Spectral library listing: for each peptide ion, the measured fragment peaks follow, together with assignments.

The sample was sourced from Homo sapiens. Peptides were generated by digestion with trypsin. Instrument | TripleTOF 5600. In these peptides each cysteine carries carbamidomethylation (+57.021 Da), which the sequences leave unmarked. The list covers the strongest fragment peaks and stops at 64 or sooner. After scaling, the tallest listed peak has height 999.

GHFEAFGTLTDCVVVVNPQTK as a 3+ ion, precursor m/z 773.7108
86.10 249 imm(L/I)
120.08 249 imm(F)
133.04 195 imm(C(cam))
171.15 239 internal VV-28
195.08 268
199.14 247 internal VV
212.11 160
226.11 160
230.10 172
248.16 245 y2
260.11 177 internal CV
286.09 195
327.17 179
340.16 193 internal NPQ
342.16 247 b3
431.18 158
438.22 190
470.23 175
471.21 269 b4
473.25 447
473.27 822 y4
531.25 177 b10(2+)
542.23 376 b5
551.22 176
569.31 175 y5-18
587.29 231
587.32 459 y5
650.30 217
686.35 231
686.39 999 y6
689.28 302
689.32 337
700.31 215
718.31 255 b13(2+)
718.35 160
746.31 265 b7
749.34 210
785.42 550
785.45 519 y7
785.47 338
829.34 177
829.37 322 b8-18
830.35 245
847.35 247
847.38 393 b8
884.50 785
884.51 839 y8
884.53 910
934.44 172
943.44 215
960.47 510 b9
983.60 220 y9
1118.51 215
1140.50 175
1143.56 297
1143.63 210 y10
1176.48 202
1176.55 195 b11
1245.52 235
1245.56 249
1258.65 228 y11
1336.55 233 b12
1435.60 195
Est. probability: 0.99